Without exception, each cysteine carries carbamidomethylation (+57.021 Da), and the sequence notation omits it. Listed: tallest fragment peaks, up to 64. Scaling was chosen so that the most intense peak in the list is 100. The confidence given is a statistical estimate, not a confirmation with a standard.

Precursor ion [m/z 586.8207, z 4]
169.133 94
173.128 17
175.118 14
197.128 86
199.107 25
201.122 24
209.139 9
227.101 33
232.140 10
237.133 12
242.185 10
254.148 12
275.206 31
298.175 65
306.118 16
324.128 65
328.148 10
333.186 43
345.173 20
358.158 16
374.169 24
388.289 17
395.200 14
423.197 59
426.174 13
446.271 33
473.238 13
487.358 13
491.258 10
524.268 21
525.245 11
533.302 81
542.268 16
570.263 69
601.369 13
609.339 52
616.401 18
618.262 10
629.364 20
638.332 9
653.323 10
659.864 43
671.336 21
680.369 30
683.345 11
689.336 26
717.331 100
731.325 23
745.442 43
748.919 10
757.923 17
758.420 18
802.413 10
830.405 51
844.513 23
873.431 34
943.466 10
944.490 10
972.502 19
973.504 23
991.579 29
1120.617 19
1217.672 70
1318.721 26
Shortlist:
1. ADHVFFLPVTPEFVEEVIKK (secure, 99%)
Mods: none
Elemental formula: C113H170N24O30
Matched intensity: 72%
Bonds covered: 15 of 19
Order not shown by the fragments: A1-H3, P8-V9
Matched peaks:
169.133 94 int(PV-CO)
173.128 17 int(VT-CO)
175.118 14 n/a
197.128 86 int(PV)
199.107 25 int(TP)
201.122 24 int(VT)
209.139 9 int(HV-CO)
227.101 33 int(PE)
232.140 10 n/a
237.133 12 int(HV)
242.185 10 int(IK)
254.148 12 n/a
275.206 31 y_2
298.175 65 int(PVT)
306.118 16 b_3-H2O
324.128 65 b_3
328.148 10 int(TPE)
333.186 43 n/a
345.173 20 n/a
358.158 16 int(VEE)
374.169 24 int(PEF)
388.289 17 y_3
395.200 14 a_4
423.197 59 b_4
426.174 13 n/a
446.271 33 n/a
473.238 13 int(PEFV)
487.358 13 y_4
491.258 10 n/a
524.268 21 int(PVTPE)
525.245 11 n/a
533.302 81 n/a
542.268 16 a_5
570.263 69 b_5
601.369 13 n/a
609.339 52 y_10^2+
616.401 18 y_5
618.262 10 n/a
629.364 20 n/a
638.332 9 n/a
653.323 10 n/a
659.864 43 y_11^2+
671.336 21 int(PVTPEF)
680.369 30 n/a
683.345 11 n/a
689.336 26 a_6
717.331 100 b_6
731.325 23 int(PEFVEE)
745.442 43 y_6
748.919 10 y_13-H2O^2+
757.923 17 y_13^2+
758.420 18 y_13^2+ isotope
802.413 10 n/a
830.405 51 n/a
844.513 23 y_7
873.431 34 n/a
943.466 10 n/a
944.490 10 n/a
972.502 19 n/a
973.504 23 n/a
991.579 29 y_8
1120.617 19 y_9
1217.672 70 y_10
1318.721 26 y_11

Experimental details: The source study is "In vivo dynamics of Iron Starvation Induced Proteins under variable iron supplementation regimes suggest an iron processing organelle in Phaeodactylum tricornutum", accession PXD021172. Species: Phaeodactylum tricornutum. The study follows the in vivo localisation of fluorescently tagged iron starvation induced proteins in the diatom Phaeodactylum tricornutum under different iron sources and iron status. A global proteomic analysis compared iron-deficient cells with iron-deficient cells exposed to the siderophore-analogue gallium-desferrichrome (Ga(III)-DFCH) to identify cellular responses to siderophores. Recorded for this sample: material: cells. The digest was prepared with trypsin. Spectra were acquired on Q Exactive Plus.